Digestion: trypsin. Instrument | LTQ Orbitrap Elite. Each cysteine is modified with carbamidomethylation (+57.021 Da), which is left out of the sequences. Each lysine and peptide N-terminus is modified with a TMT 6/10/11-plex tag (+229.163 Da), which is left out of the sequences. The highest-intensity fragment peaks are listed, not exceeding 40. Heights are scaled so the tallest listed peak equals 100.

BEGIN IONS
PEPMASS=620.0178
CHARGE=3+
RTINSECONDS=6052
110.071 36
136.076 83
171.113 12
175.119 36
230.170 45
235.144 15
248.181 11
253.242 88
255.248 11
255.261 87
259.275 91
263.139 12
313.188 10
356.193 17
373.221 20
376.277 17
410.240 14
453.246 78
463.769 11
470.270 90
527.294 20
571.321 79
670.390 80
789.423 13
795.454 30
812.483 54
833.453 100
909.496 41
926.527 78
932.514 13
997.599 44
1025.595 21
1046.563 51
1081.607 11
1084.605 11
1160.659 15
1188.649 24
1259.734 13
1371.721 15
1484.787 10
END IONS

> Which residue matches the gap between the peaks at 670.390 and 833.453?
Gap of 163.063 observed, consistent with residue mass 163.063 for tyrosine (Y).

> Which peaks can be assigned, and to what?
175.119 → y1
373.221 → y3
470.270 → y4
571.321 → y5
670.390 → y6
833.453 → y7
932.514 → y8
1046.563 → y9
1371.721 → y12
812.483 → b5
926.527 → b6
463.769 → b6++
1025.595 → b7
1188.649 → b8
356.193 → y3-NH3
453.246 → y4-NH3
795.454 → b5-NH3
909.496 → b6-NH3
997.599 → a7
1160.659 → a8
235.144 → int. VY-CO
263.139 → int. VY
136.076 → immonium Y
230.170 → whole tag

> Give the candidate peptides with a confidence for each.
RTPLDNVYVTPPTR
Probability correct: 99%
Alternative assignments: none

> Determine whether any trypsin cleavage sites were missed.
Cleavage was missed after R1, for a total of 1.